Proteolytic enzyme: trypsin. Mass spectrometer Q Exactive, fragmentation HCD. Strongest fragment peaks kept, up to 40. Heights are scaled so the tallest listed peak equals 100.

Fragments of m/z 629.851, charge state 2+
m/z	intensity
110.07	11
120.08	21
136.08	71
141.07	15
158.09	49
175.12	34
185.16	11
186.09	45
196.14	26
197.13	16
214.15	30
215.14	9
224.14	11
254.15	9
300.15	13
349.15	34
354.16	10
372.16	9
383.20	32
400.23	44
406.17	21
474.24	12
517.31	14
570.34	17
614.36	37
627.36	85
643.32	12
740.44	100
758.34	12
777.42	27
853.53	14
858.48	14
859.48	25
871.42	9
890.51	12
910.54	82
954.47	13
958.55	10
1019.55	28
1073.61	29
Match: NAYGILGGIPQR
Confidence: 99%
Modified residues: none
Molecular formula: C56H91N17O16
Theoretical neutral mass: 1257.6830 Da
Share of listed intensity explained: 61%
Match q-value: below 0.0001
Measured neutral mass: 1257.687 Da
Order taken from the database: N1-A2, G8-I9, P10-Q11
Matched peaks: 136.08 is immonium Y; 158.09 is a(2); 175.12 is y(1); 186.09 is b(2); 349.15 is b(3); 383.20 is y(3)-NH3; 400.23 is y(3); 406.17 is b(4); 570.34 is y(5); 627.36 is y(6); 740.44 is y(7); 853.53 is y(8); 910.54 is y(9); 1073.61 is y(10)